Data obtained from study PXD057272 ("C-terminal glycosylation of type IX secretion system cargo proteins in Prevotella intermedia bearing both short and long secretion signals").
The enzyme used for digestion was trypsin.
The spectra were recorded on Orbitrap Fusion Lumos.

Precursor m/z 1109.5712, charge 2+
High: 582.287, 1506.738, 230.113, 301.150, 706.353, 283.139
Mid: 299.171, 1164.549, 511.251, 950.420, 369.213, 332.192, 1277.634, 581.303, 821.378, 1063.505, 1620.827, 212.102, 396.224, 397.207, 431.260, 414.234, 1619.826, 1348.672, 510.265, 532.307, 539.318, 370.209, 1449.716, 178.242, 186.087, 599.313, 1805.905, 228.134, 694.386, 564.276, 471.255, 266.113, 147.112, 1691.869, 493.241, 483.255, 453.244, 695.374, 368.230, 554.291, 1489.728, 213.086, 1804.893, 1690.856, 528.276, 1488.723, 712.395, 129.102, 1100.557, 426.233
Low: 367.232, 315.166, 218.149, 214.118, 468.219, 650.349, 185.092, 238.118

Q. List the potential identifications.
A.
* QTAINAIGTALTIEDC(+57.02)TINAK (confidence 99%)

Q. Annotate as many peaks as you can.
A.
m/z 129.102: y1-H2O
m/z 147.112: y1
m/z 186.087: NA internal
m/z 212.102: b2-H2O
m/z 213.086: b2-NH3
m/z 218.149: y2
m/z 228.134: IN internal
m/z 230.113: b2
m/z 283.139: b3-H2O
m/z 299.171: AIN internal
m/z 301.150: b3
m/z 315.166: y3-NH3
m/z 332.192: y3
m/z 370.209: AINA internal
m/z 396.224: b4-H2O
m/z 397.207: b4-NH3
m/z 414.234: b4
m/z 510.265: b5-H2O
m/z 511.251: b5-NH3
m/z 528.276: b5
m/z 581.303: b6-H2O
m/z 582.287: b6-NH3
m/z 599.313: b6
m/z 694.386: b7-H2O
m/z 695.374: b7-NH3
m/z 706.353: y6
m/z 712.395: b7
m/z 821.378: y7
m/z 950.420: y8
m/z 1063.505: y9
m/z 1100.557: precursor-H2O^2
m/z 1164.549: y10
m/z 1277.634: y11
m/z 1348.672: y12
m/z 1449.716: y13
m/z 1488.723: y14-H2O
m/z 1489.728: y14-NH3
m/z 1506.738: y14
m/z 1619.826: y15
m/z 1620.827: y15 isotope
m/z 1690.856: y16
m/z 1691.869: y16 isotope
m/z 1804.893: y17
m/z 1805.905: y17 isotope